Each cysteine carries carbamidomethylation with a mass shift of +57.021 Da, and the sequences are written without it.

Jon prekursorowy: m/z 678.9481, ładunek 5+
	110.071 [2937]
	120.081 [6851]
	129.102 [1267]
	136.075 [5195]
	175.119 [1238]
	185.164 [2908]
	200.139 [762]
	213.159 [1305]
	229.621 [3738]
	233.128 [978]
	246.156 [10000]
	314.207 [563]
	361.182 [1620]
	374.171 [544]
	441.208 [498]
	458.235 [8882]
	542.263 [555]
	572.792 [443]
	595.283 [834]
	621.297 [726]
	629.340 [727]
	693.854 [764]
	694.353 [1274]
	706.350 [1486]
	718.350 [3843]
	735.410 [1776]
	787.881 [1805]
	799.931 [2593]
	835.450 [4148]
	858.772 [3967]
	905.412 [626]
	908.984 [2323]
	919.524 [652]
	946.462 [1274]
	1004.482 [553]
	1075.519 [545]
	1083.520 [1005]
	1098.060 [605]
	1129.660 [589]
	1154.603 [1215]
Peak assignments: 110.071 -> immonium H, 120.081 -> immonium F, 136.075 -> immonium Y, 175.119 -> y1, 185.164 -> a2, 213.159 -> b2, 229.621 -> y4++, 246.156 -> y2, 314.207 -> b3, 361.182 -> y3, 374.171 -> EPF internal, 441.208 -> y4-NH3, 458.235 -> y4, 542.263 -> y9++, 621.297 -> y5, 706.350 -> y12++, 718.350 -> y6, 735.410 -> b12++, 787.881 -> y13++, 799.931 -> b13++, 835.450 -> b14++, 858.772 -> b21+++, 908.984 -> b15++, 946.462 -> y8, 1083.520 -> y9, 1098.060 -> b18++, 1154.603 -> b19++
Leading candidate: VITFHKKEPFELEAFYTNLHEVPYPDAR
Assignment confidence: 0.99
Mods: none; Molecular formula: C160H232N38O44; Calculated mass: 3389.7085 Da; Mass error: -1.3 ppm; Matched intensity: 88%; Bond coverage: 17 of 27; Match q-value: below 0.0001; Organism: Homo sapiens; Neutral mass: 3389.704 Da; Residues the ladder does not order: V1-I2, F4-L12, T17-N18

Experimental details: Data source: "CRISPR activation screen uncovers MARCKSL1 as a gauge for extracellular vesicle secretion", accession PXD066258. The sample analysed here came from Homo sapiens. Cleavage enzyme: trypsin. MS/MS fragmentation: HCD.